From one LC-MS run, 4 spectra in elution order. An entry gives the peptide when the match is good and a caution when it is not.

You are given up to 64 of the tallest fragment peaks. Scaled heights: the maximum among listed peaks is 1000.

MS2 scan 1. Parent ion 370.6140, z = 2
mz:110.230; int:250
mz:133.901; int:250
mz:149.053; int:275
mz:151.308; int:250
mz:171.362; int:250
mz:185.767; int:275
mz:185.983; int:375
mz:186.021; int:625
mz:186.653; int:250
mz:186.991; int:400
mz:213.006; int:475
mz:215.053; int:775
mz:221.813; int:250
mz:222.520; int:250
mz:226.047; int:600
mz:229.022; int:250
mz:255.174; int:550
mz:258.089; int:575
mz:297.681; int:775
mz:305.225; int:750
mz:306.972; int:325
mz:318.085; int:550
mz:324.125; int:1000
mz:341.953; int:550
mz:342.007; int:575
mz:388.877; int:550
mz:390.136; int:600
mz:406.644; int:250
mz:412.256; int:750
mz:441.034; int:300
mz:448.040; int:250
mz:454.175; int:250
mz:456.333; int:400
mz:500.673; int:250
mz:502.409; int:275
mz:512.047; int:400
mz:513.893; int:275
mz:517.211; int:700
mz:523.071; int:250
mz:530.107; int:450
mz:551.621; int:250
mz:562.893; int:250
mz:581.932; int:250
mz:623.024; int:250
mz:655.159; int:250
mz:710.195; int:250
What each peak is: no assignments
Top hit: no confident match

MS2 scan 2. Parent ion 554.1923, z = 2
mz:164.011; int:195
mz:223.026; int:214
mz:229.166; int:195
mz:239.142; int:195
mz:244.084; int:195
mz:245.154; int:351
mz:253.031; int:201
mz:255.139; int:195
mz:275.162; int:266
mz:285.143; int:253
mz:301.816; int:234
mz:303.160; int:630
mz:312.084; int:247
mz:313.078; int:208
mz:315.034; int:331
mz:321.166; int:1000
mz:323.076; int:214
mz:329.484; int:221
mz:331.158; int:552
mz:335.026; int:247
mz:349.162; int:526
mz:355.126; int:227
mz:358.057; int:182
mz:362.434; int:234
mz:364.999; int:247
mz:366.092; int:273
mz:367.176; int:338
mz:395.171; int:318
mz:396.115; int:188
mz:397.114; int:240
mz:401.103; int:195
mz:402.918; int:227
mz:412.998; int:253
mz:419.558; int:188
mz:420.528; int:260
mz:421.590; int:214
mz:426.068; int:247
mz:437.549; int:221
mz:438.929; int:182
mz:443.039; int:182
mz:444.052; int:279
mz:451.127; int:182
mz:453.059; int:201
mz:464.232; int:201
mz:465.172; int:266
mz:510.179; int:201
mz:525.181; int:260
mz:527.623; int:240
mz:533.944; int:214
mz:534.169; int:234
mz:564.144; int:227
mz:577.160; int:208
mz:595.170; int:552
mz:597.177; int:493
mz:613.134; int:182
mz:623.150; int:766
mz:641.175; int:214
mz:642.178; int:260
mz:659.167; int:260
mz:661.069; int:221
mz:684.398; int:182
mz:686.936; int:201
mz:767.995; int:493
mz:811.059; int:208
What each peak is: no assignments
Top hit: no confident match

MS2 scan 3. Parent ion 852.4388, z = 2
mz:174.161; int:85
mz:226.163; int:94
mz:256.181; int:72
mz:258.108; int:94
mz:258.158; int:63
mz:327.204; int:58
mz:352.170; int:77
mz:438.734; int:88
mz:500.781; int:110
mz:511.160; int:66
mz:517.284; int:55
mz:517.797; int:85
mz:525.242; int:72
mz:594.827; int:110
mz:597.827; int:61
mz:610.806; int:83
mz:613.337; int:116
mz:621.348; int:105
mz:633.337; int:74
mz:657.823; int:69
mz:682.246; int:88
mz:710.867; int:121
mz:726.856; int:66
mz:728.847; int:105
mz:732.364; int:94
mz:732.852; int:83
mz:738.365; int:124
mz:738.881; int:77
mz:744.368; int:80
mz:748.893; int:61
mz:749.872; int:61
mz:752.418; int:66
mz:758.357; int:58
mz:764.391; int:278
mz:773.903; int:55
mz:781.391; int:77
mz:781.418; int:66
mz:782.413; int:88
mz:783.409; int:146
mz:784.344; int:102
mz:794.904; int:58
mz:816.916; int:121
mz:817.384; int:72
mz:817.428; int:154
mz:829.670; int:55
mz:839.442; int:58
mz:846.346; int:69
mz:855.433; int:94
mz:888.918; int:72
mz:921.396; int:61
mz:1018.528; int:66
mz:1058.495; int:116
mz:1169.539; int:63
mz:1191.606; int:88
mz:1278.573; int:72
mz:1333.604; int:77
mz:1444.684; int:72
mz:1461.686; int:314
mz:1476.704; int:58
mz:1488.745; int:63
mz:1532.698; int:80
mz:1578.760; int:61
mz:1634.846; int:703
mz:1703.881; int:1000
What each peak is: no assignments
Top hit: unassigned

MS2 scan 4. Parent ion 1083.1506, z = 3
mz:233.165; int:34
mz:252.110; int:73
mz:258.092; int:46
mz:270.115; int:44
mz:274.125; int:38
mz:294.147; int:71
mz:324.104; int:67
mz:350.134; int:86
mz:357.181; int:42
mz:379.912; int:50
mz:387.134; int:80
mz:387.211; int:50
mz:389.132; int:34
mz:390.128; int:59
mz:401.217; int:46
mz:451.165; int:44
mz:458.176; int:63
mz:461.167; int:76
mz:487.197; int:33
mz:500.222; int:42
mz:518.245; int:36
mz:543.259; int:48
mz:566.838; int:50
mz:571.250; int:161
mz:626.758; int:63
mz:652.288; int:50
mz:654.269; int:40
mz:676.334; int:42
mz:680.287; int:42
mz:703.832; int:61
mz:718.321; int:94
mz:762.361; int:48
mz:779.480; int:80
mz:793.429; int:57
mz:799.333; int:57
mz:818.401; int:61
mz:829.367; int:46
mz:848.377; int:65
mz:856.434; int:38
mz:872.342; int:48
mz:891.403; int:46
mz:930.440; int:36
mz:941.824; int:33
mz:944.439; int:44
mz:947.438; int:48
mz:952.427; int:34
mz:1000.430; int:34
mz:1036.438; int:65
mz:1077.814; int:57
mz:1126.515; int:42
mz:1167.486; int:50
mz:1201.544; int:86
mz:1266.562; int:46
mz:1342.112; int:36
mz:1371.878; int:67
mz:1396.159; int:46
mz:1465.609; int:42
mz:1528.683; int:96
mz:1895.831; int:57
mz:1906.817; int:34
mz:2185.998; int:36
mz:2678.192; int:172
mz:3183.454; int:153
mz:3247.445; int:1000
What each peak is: no assignments
Top hit: unknown

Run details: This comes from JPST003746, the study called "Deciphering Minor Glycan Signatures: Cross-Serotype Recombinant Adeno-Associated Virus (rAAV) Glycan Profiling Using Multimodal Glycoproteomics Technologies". The study profiles minor glycan signatures in recombinant adeno-associated virus preparations across serotypes using lectin microarrays and LC-MS/MS glycoproteomics. Runs compare Urtica dioica lectin (UDA) single-step protein-level enrichment with UDA protein/glycopeptide dual enrichment around Asp-N digestion, on vectors of different serotypes including empty capsids. Sample conditions: organism: adeno-associated virus (recombinant vector); material: purified recombinant AAV vector preparation. Peptides were generated by digestion with Asp-N. The experiment used timsTOF fleX MALDI-2 as its mass spectrometer.